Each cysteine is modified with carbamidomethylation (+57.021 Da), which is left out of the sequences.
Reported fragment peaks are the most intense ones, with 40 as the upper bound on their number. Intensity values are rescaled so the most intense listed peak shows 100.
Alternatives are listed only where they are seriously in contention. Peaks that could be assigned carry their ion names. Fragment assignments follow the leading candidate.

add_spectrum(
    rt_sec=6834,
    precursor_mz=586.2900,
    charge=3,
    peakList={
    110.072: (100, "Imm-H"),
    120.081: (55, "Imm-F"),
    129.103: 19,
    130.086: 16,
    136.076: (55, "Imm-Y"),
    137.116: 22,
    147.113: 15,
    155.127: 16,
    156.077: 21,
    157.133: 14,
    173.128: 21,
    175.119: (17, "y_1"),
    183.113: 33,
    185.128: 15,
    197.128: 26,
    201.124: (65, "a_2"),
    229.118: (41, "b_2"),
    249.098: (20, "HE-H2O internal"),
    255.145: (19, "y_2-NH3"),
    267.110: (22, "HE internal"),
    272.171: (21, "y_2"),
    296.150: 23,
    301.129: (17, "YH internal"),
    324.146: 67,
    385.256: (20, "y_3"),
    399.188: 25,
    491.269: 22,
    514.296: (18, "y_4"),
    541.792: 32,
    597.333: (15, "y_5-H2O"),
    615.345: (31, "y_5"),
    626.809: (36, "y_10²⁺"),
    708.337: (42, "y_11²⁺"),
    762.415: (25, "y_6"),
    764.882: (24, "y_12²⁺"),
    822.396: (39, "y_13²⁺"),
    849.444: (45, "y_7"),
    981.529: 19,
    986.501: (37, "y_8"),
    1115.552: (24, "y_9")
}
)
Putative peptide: LDLYHEHSFTELPR
Conf.: 90%
Modified residues: none | Formula: C80H117N21O24 | Theoretical neutral mass: 1755.8580 Da | Mass error: -5.6 ppm | Share of listed intensity explained: 66% | Bonds covered: 13 of 13 | From protein: Toll-like receptor 9 (TLR9, Q9NR96) | Protein positions: 533-546 | Neutral mass: 1755.848 Da | Order not shown by the fragments: none

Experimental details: The sample derives from Homo sapiens. The sample: material: formalin-fixed paraffin-embedded tumor tissue; clinical group: diffuse large B-cell lymphoma; mixed: patient tumor and super-SILAC cell line standard; extract: tryptic peptides, strong anion exchange fractionation. Enzyme: trypsin. Peptide fragmentation: HCD.